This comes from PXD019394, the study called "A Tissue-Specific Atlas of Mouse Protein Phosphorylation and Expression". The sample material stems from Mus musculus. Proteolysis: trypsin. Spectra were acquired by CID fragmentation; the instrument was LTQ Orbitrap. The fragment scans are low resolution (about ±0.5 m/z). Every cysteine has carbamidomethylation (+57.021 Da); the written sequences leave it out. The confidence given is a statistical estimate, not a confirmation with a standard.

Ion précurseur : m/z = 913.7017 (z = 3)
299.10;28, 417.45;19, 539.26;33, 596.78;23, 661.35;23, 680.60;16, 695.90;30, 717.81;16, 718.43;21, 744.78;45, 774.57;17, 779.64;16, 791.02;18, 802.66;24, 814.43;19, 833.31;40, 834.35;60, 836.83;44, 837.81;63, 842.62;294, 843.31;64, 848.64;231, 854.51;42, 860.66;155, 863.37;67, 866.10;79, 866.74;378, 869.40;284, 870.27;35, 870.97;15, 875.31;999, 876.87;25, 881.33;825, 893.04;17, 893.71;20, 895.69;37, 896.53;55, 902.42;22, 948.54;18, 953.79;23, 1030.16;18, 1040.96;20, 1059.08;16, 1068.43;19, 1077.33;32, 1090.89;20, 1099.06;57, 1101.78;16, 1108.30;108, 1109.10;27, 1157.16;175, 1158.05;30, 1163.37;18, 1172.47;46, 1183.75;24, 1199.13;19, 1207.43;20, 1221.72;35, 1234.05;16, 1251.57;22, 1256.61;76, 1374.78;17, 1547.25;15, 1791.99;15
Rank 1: NLAKPGVTSTS[Phospho]DS[Phospho]EDEDDQEGEKK
Confidence in the match: possible, 40%
Alternative assignments: NLAKPGVTS[Phospho]TSDS[Phospho]EDEDDQEGEKK, unlikely, 30%; NLAKPGVT[Phospho]STSDS[Phospho]EDEDDQEGEKK, unlikely, 20%; NLAKPGVTST[Phospho]SDS[Phospho]EDEDDQEGEKK, unlikely, 5%
Protein: PC4 and SFRS1-interacting protein (Psip1, Q99JF8) | Residues: 262-285 | Organism: Mus musculus
What each peak is under the best match:
mz,ion
299.10,b3
539.26,y9^2
596.78,y10^2
695.90,y12-H3PO4^2
718.43,y6
744.78,y12^2
802.66,y13^2
833.31,y7
836.83,y14-H3PO4^2
876.87,y14-H2O^2
881.33,prec-H3PO4^3
896.53,b16^2
953.79,b17^2
1077.33,y9
1108.30,y19^2 or y20-H3PO4^2
1157.16,y20^2
1251.57,b12
1256.61,y22^2